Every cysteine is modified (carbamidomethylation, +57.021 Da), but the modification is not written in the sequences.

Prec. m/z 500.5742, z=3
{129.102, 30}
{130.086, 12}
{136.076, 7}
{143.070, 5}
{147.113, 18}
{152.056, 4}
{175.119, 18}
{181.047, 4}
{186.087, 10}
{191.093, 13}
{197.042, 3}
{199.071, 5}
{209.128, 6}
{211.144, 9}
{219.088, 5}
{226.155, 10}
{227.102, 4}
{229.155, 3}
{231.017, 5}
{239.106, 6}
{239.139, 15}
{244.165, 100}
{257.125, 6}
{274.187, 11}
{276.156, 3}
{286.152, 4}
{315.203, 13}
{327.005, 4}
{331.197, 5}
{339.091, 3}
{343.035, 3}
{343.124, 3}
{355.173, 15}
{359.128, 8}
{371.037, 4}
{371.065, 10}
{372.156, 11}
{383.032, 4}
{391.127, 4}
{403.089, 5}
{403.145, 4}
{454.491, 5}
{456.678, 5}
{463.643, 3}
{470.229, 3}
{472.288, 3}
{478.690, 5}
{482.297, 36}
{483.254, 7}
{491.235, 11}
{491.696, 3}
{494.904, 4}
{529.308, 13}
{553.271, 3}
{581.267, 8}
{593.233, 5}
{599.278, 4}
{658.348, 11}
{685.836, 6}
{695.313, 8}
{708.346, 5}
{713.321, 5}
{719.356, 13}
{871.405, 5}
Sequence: ESRPENEEERPK
Probability: 99%
Chemical formula: C60H98N20O25; Intensity explained: 42%; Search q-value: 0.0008; Protein: Protein XRP2 (RP2, O75695); Location: 14-25; Neutral mass: 1498.701 Da; Stretches of unproven order: S2-E5, E9-R10
Fragment assignments:
y2 244.165
y1-H2O 129.102
y1 147.113
b3-H2O 355.173
y4 529.308
y1-NH3 130.086
y5 658.348
y2-H2O 226.155
b5-H2O 581.267
b6-H2O 695.313
y11 2+ 685.836
b6 713.321
b2-H2O 199.071
b5 599.278

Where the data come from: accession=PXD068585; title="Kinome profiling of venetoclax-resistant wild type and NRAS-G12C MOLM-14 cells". The origin of the sample is Homo sapiens. Conditions of this sample: strain: MOLM-14; material: cells; genotype: NRAS G12C; extract: multiplexed kinase inhibitor bead enrichment. Protease: trypsin. Instrument: Q Exactive HF (fragmentation by HCD).